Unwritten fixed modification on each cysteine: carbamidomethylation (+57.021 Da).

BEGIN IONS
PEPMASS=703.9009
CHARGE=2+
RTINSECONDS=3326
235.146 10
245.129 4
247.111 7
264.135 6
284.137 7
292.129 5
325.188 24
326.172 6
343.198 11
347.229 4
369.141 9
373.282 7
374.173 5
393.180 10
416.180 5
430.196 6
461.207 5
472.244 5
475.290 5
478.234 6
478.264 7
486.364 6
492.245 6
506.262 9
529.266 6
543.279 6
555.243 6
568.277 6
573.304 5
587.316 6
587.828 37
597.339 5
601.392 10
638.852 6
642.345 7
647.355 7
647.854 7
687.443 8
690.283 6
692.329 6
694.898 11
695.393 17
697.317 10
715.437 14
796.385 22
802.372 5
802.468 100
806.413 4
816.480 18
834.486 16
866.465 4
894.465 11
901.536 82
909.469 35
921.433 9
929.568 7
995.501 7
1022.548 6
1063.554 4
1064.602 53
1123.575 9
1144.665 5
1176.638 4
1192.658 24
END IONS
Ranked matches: {"LTQYVSNDLILK": "firm, 99%"}
Modified residues: none; Chemical formula: C64H107N15O20; Theoretical neutral mass: 1405.7817 Da; Error: +4.0 ppm; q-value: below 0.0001; Residues the ladder does not order: I10-K12
Interpreted peaks: 264.135 -> internal QY-28, 292.129 -> internal QY, 325.188 -> b3-18, 326.172 -> b3-17, 343.198 -> b3, 373.282 -> y3, 393.180 -> internal TQY, 416.180 -> internal VSND, 430.196 -> internal SNDL, 478.234 -> internal QYVS, 478.264 -> a4, 486.364 -> y4, 492.245 -> internal TQYV, 506.262 -> b4, 587.316 -> b5-18, 587.828 -> y10-18^2, 601.392 -> y5, 647.355 -> y11^2, 647.854 -> y11^2+i, 694.898 -> parent-18^2, 695.393 -> parent-18^2+i, 715.437 -> y6, 802.468 -> y7, 806.413 -> b7, 901.536 -> y8, 921.433 -> b8, 1064.602 -> y9, 1192.658 -> y10
Another precursor seems to contribute: EAADIIVEEYTR (2+, m/z 704.85): 568.277 -> y4, 697.317 -> y5, 796.385 -> y6, 909.469 -> y7, 1022.548 -> y8

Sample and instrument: Taxon: Adineta vaga. Sample details: material: whole animal soluble protein extract. The proteins had been digested by trypsin. Tandem mass spectra were obtained on timsTOF Pro.